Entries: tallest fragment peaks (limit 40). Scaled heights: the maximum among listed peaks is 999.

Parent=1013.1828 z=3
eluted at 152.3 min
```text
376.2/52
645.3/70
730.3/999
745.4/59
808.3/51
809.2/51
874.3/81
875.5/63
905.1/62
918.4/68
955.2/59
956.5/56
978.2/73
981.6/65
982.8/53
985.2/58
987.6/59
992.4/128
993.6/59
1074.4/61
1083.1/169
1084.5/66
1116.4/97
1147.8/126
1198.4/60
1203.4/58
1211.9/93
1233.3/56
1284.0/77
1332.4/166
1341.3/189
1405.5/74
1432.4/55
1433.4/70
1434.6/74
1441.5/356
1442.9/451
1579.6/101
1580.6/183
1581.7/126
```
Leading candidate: [TMT6plex]-ENTAYFQFFSDVREAEEQLQK[TMT6plex]
Match confidence: high, 99%
Calculated monoisotopic mass: 3036.5235 Da
Mass error: +1.0 ppm
Backbone bonds with an ion: 10 of 20
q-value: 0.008
From protein: Plectin (Plec, Q9QXS1)
Organism: Mus musculus
Labelled peaks: 376.2 (y1), 645.3 (b4), 730.3 (y10++), 745.4 (y4), 808.3 (b5), 874.3 (y5), 955.2 (b6), 978.2 (y14++), 985.2 (y6-H2O), 1074.4 (y7), 1203.4 (y8), 1579.6 (b11)

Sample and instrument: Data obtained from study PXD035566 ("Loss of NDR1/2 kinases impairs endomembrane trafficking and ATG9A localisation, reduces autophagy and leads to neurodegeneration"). This one is from Mus musculus. The sample: strain: C57BL/6J background; material: hippocampus; time: postnatal day 20; extract: total proteome (phospho-enrichment flow-through), high-pH reversed-phase fraction; tmt mix: 5 control and 5 Ndr1/2 double knockout hippocampi; fraction: high-pH fraction 4. Digestion protease: trypsin. Measured on Orbitrap Eclipse (CID). MS2 resolution: low (0.5 m/z tolerance).